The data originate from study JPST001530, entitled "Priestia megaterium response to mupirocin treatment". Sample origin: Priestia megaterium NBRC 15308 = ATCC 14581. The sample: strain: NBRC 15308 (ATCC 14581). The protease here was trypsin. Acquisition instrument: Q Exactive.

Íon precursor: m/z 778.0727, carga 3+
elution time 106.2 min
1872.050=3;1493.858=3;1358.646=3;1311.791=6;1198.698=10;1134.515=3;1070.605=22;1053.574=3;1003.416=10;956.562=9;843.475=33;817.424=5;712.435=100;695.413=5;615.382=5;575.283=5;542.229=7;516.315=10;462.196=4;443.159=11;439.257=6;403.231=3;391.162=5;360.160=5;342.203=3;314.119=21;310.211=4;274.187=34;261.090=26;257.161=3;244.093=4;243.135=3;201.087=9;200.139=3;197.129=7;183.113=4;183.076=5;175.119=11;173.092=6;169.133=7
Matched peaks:
m/z 175.119: y1+ +R
m/z 274.187: y2+ +V
m/z 403.231: y3+ +E
m/z 516.315: y4+ +L
m/z 615.382: y5+ +V
m/z 712.435: y6+ +P
m/z 843.475: y7+ +M
m/z 956.562: y8+ +I
m/z 1070.605: y9+ +N
m/z 1198.698: y10+ +K
m/z 1311.791: y11+ +L
m/z 1872.050: y16+
m/z 201.087: b2+ +EA
m/z 1134.515: b10+
m/z 257.161: y2-NH3+
m/z 695.413: y6-NH3+
m/z 1053.574: y9-NH3+
m/z 1493.858: y13-NH3+
m/z 183.076: b2-H2O+
m/z 314.119: b3-H2O+
m/z 443.159: b4-H2O+
m/z 542.229: b5-H2O+
m/z 1003.416: b9-H2O+
m/z 1358.646: b12-H2O+
m/z 173.092: a2+
m/z 169.133: PV-CO internal
m/z 197.129: PV internal
m/z 243.135: LE internal
m/z 244.093: DQ internal
m/z 261.090: ME internal
m/z 310.211: PVL internal
m/z 342.203: VLE internal
m/z 360.160: MEV internal
m/z 391.162: FDQ internal
m/z 439.257: PVLE internal
m/z 462.196: FDQA internal
Best candidate: EAMEVFDQALKNIMPVLEVR
Confidence: 0.99
Modifications: none | Formula: C103H170N26O31S2 | Theoretical neutral mass: 2331.1967 Da | Precursor mass error: -0.2 ppm | Cleavages seen: 13 of 19 | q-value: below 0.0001 | Organism: Priestia megaterium | Order taken from the database: E1-A2, M3-E4, V5-A9